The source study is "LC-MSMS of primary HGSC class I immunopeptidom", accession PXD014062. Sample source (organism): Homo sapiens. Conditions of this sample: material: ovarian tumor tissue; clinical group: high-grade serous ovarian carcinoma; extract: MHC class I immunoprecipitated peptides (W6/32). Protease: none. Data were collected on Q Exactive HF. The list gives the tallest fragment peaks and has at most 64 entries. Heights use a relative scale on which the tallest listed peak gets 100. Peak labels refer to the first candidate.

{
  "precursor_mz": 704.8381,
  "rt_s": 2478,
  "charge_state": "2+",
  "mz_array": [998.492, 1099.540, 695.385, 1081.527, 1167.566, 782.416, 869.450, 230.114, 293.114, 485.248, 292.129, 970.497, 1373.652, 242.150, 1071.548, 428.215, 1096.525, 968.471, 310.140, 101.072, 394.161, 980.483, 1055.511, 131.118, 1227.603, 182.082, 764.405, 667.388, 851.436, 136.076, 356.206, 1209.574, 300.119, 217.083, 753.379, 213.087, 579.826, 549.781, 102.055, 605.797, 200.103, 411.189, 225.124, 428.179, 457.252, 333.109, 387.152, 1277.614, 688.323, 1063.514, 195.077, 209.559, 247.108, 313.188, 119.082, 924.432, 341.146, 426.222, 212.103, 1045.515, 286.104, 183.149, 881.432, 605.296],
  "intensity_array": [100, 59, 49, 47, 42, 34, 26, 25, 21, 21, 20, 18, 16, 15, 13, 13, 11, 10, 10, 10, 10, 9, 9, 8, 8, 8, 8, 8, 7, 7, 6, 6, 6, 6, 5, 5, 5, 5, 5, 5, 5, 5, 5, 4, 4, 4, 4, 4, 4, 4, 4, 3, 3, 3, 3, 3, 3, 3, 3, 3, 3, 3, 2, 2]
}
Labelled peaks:
| m/z | ion |
|---|---|
| 182.08 | y1 +Y |
| 310.14 | y2 +Q |
| 411.19 | y3 +T |
| 924.43 | y8 |
| 1209.57 | y10 +RE |
| 605.30 | y10(2+) |
| 200.10 | b2 +AQ |
| 356.21 | b3 +R |
| 485.25 | b4 +E |
| 695.39 | b6 +PL |
| 782.42 | b7 +S |
| 869.45 | b8 +S |
| 998.49 | b9 +E |
| 1099.54 | b10 +T |
| 1227.60 | b11 +Q |
| 292.13 | y2-18 |
| 293.11 | y2-17 |
| 394.16 | y3-17 |
| 764.41 | b7-18 |
| 851.44 | b8-18 |
| 426.22 | b8-18(2+) |
| 980.48 | b9-18 |
| 1081.53 | b10-18 |
| 457.25 | a4 |
| 667.39 | a6 |
| 970.50 | a9 |
| 1071.55 | a10 |
| 212.10 | internal TQ-18 |
| 217.08 | internal SE |
| 230.11 | internal TQ |
| 101.07 | imm Q |
| 102.06 | imm E |
| 136.08 | imm Y |
Match: AQREPLSSETQY
Certainty: 0.99
Mods: none
Precursor error: -1.0 ppm
Share of listed intensity explained: 72%
Cleavages seen: 9 of 11
Observed mass: 1407.662 Da